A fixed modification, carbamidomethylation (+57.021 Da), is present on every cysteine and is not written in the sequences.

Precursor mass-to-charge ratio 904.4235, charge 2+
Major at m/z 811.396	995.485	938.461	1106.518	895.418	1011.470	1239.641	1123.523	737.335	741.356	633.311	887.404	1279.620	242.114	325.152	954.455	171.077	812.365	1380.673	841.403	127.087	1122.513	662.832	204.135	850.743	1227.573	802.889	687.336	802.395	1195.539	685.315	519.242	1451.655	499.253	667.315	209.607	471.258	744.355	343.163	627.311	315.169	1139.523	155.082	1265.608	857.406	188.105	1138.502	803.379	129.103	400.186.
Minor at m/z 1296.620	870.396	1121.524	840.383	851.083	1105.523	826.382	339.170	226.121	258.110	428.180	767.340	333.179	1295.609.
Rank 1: GEP[Oxidation]GATGVQGPPGPAGEEGK
Match confidence: favoured, 70%
Neutral mass: 1806.832 Da
Peak assignments: 811.396 -> y18²⁺, 995.485 -> y11, 938.461 -> y10, 1106.518 -> y12-NH3, 895.418 -> precursor-H2O²⁺, 1123.523 -> y12, 1279.620 -> y14, 242.114 -> int P[Oxidation]GA, 171.077 -> int P[Oxidation]G, 1380.673 -> y15, 841.403 -> y9, 127.087 -> int GP-CO, 204.135 -> y2, 802.889 -> y18-NH3²⁺, 687.336 -> y7, 802.395 -> y18-H2O²⁺, 685.315 -> b8, 519.242 -> y5, 499.253 -> int P[Oxidation]GATGV, 667.315 -> b8-H2O, 744.355 -> y8, 343.163 -> int P[Oxidation]GAT, 315.169 -> y3-H2O, 155.082 -> int GP, 129.103 -> y1-H2O, 400.186 -> a5, 870.396 -> b10, 1121.524 -> b13, 1105.523 -> y12-H2O, 226.121 -> int GPA, 258.110 -> int AGE, 428.180 -> b5, 333.179 -> y3

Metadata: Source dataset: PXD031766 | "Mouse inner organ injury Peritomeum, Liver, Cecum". The analysed material came from Mus musculus. Recorded for this sample: strain: C57BL/6J; genotype: wild type; material: peritoneum; site: original labeled patch; treatment: surface matrix labeling with NHS-biotin and distant injury; time: 24 hours post injury; extract: streptavidin pulldown of biotin-labeled matrix. Proteins were digested with trypsin. Measured on Q Exactive HF (HCD).